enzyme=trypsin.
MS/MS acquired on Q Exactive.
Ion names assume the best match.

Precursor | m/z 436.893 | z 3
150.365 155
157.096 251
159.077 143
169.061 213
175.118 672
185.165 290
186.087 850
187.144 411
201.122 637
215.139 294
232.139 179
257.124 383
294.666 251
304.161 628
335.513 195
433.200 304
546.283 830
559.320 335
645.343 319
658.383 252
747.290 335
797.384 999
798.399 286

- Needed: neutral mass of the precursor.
  The value is 1307.657 Da, the product of (m/z − 1.00728) and 3.

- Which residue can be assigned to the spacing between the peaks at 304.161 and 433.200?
  Observed difference: 129.039. Matching residue: glutamate (E). Residue mass: 129.043.

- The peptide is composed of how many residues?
  A total of 12 residues.

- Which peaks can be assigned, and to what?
  175.118,y1 +R
304.161,y2 +E
433.200,y3 +E
546.283,y4 +I
797.384,y6 +NH
157.096,b2 +GV
257.124,int GQA

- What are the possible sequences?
  GVGQAVNHIEER
Assignment confidence: confident, 99%

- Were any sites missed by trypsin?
  It has none.

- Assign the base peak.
  The m/z 797.384 peak is y6, meaning the last 6 residues (NHIEER), charge 1+.

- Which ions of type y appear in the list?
  y1, y2, y3, y4 and y6.

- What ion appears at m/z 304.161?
  At m/z 304.161 the ion is y2, which denotes the last 2 residues (ER), charge 1+.